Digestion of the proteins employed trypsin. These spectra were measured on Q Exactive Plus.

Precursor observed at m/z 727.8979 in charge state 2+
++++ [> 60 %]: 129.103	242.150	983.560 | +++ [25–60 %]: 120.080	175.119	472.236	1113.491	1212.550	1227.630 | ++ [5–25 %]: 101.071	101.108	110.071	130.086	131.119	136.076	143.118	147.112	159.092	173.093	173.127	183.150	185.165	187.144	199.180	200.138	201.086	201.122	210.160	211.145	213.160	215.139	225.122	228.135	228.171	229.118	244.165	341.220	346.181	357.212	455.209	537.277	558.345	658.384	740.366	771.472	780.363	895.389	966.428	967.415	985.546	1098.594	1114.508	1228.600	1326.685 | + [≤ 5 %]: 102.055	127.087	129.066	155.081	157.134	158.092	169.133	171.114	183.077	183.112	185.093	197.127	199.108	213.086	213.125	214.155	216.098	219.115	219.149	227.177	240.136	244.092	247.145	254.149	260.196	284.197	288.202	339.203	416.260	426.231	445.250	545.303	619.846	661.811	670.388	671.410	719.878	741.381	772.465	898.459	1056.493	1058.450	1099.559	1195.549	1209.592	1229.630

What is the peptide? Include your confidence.
KVEDPDLLEQIR
Match probability: 0.99
Alternative assignments: none

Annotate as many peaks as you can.
101.071 -> Q immonium | 101.108 -> a1 | 102.055 -> E immonium | 158.092 -> y1-NH3 | 175.119 -> y1 | 210.160 -> b2-H2O | 211.145 -> b2-NH3 | 228.171 -> b2 | 288.202 -> y2 | 339.203 -> b3-H2O | 357.212 -> b3 | 416.260 -> y3 | 455.209 -> b4-NH3 | 472.236 -> b4 | 545.303 -> y4 | 658.384 -> y5 | 771.472 -> y6 | 780.363 -> b7-NH3 | 983.560 -> y8 | 1098.594 -> y9 | 1209.592 -> y10-H2O | 1227.630 -> y10 | 1326.685 -> y11

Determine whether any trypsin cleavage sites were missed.
The sequence shows 1: after K1.

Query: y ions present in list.
y1, y2, y3, y4, y5, y6, y8, y9, y10 and y11.

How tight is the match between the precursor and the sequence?
Error +2.5 ppm vs. calculated m/z 727.8961.

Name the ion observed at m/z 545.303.
The ion at m/z 545.303 is y4, corresponding to the last 4 residues (EQIR), charge 1+.